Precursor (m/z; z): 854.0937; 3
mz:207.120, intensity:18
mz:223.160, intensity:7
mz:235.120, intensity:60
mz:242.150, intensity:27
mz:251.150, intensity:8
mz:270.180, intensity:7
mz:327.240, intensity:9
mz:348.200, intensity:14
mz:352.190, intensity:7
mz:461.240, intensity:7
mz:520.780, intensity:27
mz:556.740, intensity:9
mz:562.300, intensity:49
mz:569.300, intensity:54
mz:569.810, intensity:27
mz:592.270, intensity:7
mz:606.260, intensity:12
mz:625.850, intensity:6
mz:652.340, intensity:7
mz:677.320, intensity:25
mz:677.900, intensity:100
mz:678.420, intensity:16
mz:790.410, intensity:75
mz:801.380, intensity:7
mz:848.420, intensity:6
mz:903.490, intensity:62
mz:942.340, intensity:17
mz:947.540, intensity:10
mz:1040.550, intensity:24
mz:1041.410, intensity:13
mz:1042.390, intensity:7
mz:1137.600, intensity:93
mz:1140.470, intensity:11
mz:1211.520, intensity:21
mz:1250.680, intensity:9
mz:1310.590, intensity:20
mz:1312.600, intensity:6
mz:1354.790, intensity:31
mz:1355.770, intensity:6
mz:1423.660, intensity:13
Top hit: DGWNQNHFITPVSTLERDRFK
Probability correct: 0.60
Not ruled out: something unlisted (confidence 0.40)
Precursor neutral mass: 2559.259 Da
Fragment ions:
y10 1250.68
y10++ 625.85
b9++ 556.74
b11 1310.59
prec-NH3+++ 848.42

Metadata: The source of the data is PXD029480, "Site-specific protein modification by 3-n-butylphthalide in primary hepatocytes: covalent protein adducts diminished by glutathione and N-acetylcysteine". Source organism: Rattus norvegicus. Proteins were subjected to digestion with trypsin. Tandem mass spectra were obtained on Q Exactive HF-X.